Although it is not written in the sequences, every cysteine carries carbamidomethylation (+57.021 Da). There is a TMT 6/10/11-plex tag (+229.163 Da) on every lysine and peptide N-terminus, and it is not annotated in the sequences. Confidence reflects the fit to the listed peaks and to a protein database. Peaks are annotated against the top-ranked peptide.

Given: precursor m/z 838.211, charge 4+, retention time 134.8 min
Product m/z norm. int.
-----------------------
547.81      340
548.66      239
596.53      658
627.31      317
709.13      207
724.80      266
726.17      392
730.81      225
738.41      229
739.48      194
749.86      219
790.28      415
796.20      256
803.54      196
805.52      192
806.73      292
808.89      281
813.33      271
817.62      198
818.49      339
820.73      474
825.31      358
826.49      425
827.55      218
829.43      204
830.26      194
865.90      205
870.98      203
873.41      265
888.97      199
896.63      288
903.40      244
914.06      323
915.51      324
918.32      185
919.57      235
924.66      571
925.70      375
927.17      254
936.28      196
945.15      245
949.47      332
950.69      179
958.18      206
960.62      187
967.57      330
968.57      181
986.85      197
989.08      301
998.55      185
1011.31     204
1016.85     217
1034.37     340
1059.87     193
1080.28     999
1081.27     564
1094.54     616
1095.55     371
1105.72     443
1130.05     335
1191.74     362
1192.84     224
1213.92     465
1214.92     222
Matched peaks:
  738.41 y7
  1094.54 y10
  903.40 y18^2
  967.57 y19^2
  1080.28 y21^2
  1130.05 y22^2
  1213.92 y24^2
  627.31 b4
  924.66 b7
  1191.74 b10
  873.41 b16^2
  925.70 b7 iso1
  1095.55 y10 iso1
  1192.84 b10 iso1
Candidate sequences: {"VVAQPSLPAVPQQSGGPAQTLPQMPAGPQIR": "90%"}
PTMs: only the fixed ones
Formula: C145[13C]4H246N41[15N]O43S
Calculated monoisotopic mass: 3348.8179 Da
Matched intensity: 29%
Backbone bonds with an ion: 9 of 30
Protein's organism: Homo sapiens
Precursor neutral mass: 3348.815 Da

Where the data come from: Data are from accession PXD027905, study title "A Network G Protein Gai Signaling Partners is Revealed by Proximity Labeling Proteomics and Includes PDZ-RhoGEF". The sample under study is from Homo sapiens. The proteins were cleaved with trypsin. MS instrument: Orbitrap Fusion | fragmentation: CID. Fragment masses are of low resolution, good to about 0.5 m/z.